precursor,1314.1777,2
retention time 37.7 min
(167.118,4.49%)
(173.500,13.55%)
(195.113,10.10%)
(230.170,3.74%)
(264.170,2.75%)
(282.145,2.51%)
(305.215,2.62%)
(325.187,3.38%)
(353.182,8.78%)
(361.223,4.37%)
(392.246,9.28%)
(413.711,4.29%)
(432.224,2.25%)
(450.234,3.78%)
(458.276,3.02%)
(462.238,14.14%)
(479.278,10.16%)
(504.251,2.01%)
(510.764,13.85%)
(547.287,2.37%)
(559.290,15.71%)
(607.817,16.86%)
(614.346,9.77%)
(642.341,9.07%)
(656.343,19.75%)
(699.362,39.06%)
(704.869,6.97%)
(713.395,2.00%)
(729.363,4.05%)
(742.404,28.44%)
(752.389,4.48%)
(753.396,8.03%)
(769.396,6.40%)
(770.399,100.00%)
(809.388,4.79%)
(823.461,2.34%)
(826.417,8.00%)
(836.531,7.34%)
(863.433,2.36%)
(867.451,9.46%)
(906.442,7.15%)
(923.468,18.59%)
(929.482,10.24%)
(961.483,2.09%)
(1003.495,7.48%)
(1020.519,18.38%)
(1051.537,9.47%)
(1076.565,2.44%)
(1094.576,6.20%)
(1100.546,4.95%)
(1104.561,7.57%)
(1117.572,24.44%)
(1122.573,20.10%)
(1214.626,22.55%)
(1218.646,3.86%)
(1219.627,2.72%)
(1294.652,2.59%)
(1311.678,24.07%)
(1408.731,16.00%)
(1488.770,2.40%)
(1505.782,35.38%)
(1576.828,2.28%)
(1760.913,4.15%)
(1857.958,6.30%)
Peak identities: 504.25 [y_5]; 729.36 [y_7]; 826.42 [y_8]; 923.47 [y_9]; 1020.52 [y_10]; 1117.57 [y_11]; 1214.63 [y_12]; 607.82 [y_12++]; 1311.68 [y_13]; 656.34 [y_13++]; 1408.73 [y_14]; 704.87 [y_14++]; 1505.78 [y_15]; 753.40 [y_15++]; 1576.83 [y_16]; 1760.91 [y_18]; 1857.96 [y_19]; 929.48 [y_19++]; 392.25 [b_1]; 479.28 [b_2]; 642.34 [b_3]; 699.36 [b_4]; 770.40 [b_5]; 867.45 [b_6]; 1051.54 [b_8]; 1122.57 [b_9]; 1219.63 [b_10]; 809.39 [y_8-NH3]; 906.44 [y_9-NH3]; 1003.50 [y_10-NH3]; 1100.55 [y_11-NH3]; 1294.65 [y_13-NH3]; 1488.77 [y_15-NH3]; 752.39 [b_5-H2O]; 1104.56 [b_9-H2O]; 614.35 [a_3]; 742.40 [a_5]; 1094.58 [a_9]; 167.12 [internal-PP-CO]; 195.11 [internal-PP]; 282.15 [internal-PPS]; 353.18 [internal-APPS]; 450.23 [internal-PPSAP]; 547.29 [internal-PPSAPP]; 305.22 [cleaved tag]
Match: (tmtpro)-SSYGAPPSAPPPPPPPPPQGGSQR (confidence 99%)
Elemental formula: C112[13C]7H180N30[15N]2O35 | Calculated mass: 2626.3464 Da | Error: -2.1 ppm | Explained intensity: 84% | Precursor neutral mass: 2626.341 Da | Order not fixed by the main ion series: P7-S8, P18-Q19, G20-R24

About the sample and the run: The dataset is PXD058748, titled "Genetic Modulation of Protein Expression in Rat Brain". Source species: Rattus norvegicus. Recorded for this sample: material: whole brain. The proteins had been digested by trypsin. Spectra were recorded on Orbitrap Fusion using HCD fragmentation.